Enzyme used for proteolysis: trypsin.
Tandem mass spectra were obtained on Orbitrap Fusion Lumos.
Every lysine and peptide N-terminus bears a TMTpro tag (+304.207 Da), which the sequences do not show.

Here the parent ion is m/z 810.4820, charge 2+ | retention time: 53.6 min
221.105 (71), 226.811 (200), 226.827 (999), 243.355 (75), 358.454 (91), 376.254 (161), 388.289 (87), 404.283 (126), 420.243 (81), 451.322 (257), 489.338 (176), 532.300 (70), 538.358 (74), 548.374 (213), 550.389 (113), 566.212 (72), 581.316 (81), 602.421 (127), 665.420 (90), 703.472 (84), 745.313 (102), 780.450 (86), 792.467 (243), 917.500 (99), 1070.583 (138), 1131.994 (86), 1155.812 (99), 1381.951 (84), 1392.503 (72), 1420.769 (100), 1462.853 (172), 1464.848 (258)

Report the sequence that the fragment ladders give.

The precursor has m/z 810.4820 and charge 2+, which gives a neutral mass of 1618.949 Da.

y series from the C-terminal end, starting value H2O + H+ (19.018):
y1 451.322: +432.304 = K(+304.21)
y2 550.389: +99.067 = V
y3 665.420: +115.031 = D
y4 780.450: +115.030 = D
y5 917.500: +137.050 = H
Going from the last y ion to the whole peptide (MH+): 702.46 = a gap, not read here

b ladder, starting at 1.007 for a proton, read from the N-terminus:
b1 376.254: +375.247 = A with the terminal +304.21
b2 489.338: +113.084 = L/I
b3 602.421: +113.083 = L/I
b4 703.472: +101.051 = T
b ion 1070.583: +367.111 = a gap, not read here
From the last b ion to the whole peptide (MH+ - H2O): 531.36 = a mass that would fit K(+304.21) + V

The spectrum matches ALLTHDDVK, whose calculated mass is 1618.954 Da. Caveat: nothing in these steps tells L from I.

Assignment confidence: 99%
Peak identities: b1 = 376.254 | y1 = 451.322 | b2 = 489.338 | y2 = 550.389 | b3 = 602.421 | y3 = 665.420 | b4 = 703.472 | y4 = 780.450 | y5 = 917.500 | b7 = 1070.583